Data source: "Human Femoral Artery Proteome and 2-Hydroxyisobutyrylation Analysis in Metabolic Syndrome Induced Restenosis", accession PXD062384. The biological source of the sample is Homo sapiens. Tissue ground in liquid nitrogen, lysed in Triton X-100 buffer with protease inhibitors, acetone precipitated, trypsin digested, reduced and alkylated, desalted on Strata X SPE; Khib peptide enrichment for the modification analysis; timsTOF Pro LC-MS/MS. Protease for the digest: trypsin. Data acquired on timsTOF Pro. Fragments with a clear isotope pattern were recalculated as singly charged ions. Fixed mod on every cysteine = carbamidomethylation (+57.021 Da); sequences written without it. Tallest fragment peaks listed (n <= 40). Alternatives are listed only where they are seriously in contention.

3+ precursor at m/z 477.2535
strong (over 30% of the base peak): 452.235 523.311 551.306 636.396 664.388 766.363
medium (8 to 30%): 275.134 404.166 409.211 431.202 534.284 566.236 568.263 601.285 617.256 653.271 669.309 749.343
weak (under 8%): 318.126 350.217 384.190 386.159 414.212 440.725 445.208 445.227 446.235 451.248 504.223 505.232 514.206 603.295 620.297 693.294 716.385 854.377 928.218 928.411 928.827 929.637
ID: RHTGVIPTHHQF, almost certain
PTMs: none; Molecular formula: C64H96N22O16; Calculated monoisotopic mass: 1428.7375 Da; Matched intensity: 68%; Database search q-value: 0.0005; Protein match: Sorbin and SH3 domain-containing protein 1 (SORBS1, Q9BX66); Taxon: Homo sapiens; Precursor neutral mass: 1428.739 Da; Order not shown by the fragments: R1-G4, H10-F12
Marked peaks: b5 = 551.306 | y6 = 766.363 | a5 = 523.311 | a6 = 636.396 | b4 = 452.235 | b6 = 664.388 | y4 = 568.263 | int PTHHQ = 601.285 | y5 = 669.309 | y3 = 431.202 | y6-NH3 = 749.343